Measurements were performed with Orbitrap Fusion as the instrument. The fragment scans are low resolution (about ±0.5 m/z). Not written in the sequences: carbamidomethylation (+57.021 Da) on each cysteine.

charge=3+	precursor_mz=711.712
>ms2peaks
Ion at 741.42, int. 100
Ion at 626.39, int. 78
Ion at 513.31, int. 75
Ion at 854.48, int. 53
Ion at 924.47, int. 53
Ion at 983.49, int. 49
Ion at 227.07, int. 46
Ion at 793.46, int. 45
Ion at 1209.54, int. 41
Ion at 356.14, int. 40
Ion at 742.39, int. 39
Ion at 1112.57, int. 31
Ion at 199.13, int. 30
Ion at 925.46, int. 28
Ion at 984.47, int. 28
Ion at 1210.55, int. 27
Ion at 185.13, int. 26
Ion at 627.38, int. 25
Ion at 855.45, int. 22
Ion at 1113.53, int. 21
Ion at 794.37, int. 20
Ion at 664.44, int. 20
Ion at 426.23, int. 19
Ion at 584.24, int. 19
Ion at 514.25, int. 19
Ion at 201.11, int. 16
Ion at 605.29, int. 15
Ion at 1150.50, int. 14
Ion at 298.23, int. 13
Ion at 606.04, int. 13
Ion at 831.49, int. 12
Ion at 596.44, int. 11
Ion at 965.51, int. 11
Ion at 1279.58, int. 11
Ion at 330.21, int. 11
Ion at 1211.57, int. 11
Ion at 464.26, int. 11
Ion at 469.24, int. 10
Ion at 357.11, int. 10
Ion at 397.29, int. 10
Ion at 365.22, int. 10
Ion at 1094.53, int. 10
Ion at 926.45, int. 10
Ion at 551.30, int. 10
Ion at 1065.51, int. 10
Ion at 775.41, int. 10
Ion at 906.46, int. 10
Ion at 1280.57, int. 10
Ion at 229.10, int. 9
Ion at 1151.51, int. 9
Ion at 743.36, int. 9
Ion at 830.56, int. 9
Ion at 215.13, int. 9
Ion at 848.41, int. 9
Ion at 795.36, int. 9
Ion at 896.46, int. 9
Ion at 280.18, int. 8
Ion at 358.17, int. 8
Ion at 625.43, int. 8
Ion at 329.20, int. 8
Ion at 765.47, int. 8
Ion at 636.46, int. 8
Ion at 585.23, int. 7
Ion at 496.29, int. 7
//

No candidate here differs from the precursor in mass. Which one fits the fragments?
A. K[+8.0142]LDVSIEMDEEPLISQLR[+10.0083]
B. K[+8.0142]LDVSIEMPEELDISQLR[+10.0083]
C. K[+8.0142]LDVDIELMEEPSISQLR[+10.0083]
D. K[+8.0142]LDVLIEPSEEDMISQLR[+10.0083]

Answer: B (K[+8.0142]LDVSIEMPEELDISQLR[+10.0083]).

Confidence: confident, 99%
Peak annotations: 185.13 y1, 280.18 y2-H2O, 298.23 y2, 365.22 b3, 397.29 b7 2+, 426.23 y3, 464.26 b4, 496.29 y4-NH3, 513.31 y4, 514.25 y4 13C, 551.30 b5, 596.44 y10-H2O 2+, 605.29 y10 2+, 626.39 y5, 627.38 y5 13C, 636.46 a6, 664.44 b6, 741.42 y6, 742.39 y6 13C, 765.47 a7, 775.41 b7-H2O, 793.46 b7, 794.37 b7 13C, 854.48 y7, 855.45 y7 13C, 896.46 a8, 906.46 b8-H2O, 924.47 b8, 925.46 b8 13C, 965.51 y8-H2O, 983.49 y8, 984.47 y8 13C, 1094.53 y9-H2O, 1112.57 y9, 1113.53 y9 13C, 1150.50 b10, 1151.51 b10 13C, 1209.54 y10, 1210.55 y10 13C, 1279.58 b11, 1280.57 b11 13C